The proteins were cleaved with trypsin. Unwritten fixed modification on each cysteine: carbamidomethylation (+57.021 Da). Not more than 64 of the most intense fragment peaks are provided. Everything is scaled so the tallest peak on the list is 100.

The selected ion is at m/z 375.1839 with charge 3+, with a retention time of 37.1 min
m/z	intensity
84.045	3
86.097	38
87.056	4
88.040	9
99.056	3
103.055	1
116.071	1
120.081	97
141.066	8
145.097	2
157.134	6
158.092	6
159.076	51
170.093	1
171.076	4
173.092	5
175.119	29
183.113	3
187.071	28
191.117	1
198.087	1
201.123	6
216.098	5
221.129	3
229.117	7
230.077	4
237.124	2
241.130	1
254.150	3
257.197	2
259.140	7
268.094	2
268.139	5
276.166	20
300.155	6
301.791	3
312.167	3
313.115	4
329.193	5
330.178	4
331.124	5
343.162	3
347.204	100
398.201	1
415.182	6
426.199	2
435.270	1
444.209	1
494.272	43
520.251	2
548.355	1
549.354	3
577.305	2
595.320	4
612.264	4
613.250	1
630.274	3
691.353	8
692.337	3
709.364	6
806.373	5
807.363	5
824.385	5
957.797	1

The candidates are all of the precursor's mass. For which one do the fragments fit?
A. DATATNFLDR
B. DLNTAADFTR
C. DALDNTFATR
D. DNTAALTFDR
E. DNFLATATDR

C. b and y ions matched: 2 for A, 5 for B, 11 for C, 3 for D and 2 for E.

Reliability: 99%
What each peak is:
175.119	y1
276.166	y2
347.204	y3
494.272	y4
595.320	y5
709.364	y6
824.385	y7
187.071	b2
300.155	b3
415.182	b4
630.274	b6
158.092	y1-NH3
259.140	y2-NH3
329.193	y3-H2O
330.178	y3-NH3
577.305	y5-H2O
691.353	y6-H2O
692.337	y6-NH3
806.373	y7-H2O
807.363	y7-NH3
612.264	b6-H2O
613.250	b6-NH3
88.040	a1
159.076	a2
145.097	internal AT-CO
173.092	internal AT
198.087	internal NT-H2O
201.123	internal LD-CO
216.098	internal NT
229.117	internal LD
230.077	internal DN
313.115	internal DNT-H2O
331.124	internal DNT
343.162	internal LDN
444.209	internal LDNT
86.097	imm(L/I)
87.056	imm(N)
120.081	imm(F)